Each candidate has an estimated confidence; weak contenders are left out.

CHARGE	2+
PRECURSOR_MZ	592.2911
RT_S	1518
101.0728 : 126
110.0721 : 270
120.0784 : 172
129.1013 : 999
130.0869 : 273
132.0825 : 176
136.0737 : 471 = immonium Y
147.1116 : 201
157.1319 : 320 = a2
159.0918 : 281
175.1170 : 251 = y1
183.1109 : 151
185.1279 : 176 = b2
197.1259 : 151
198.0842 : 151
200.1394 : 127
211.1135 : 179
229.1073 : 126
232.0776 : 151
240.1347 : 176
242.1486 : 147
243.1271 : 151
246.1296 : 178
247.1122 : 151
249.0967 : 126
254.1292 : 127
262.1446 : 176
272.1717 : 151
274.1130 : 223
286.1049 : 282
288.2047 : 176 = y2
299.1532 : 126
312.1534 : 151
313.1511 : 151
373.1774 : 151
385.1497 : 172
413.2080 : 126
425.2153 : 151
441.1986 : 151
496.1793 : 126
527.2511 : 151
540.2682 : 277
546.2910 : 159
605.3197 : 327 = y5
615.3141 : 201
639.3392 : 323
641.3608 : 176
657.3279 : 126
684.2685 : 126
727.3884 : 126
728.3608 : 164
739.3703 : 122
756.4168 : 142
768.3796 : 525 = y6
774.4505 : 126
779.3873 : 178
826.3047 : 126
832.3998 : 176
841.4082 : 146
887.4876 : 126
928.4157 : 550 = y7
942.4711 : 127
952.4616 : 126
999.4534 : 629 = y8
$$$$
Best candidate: ALAC(+57.02)YTSEIR [99%]
PTMs: carbamidomethylation on C4
Elemental formula: C50H82N14O17S
Theoretical neutral mass: 1182.5703 Da
Mass error: -2.2 ppm
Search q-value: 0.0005
Protein match: Antiviral innate immune response receptor RIG-I (DDX58, V5TEN5)
Organism: Oryctolagus cuniculus
Neutral mass: 1182.568 Da
Order not fixed by the main ion series: A1-L2, T6-E8

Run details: The sample material stems from Oryctolagus cuniculus cuniculus. Recorded for this sample: strain: paternal line R; material: spermatozoa. Proteins were subjected to digestion with trypsin. The measurements were made on TripleTOF 5600.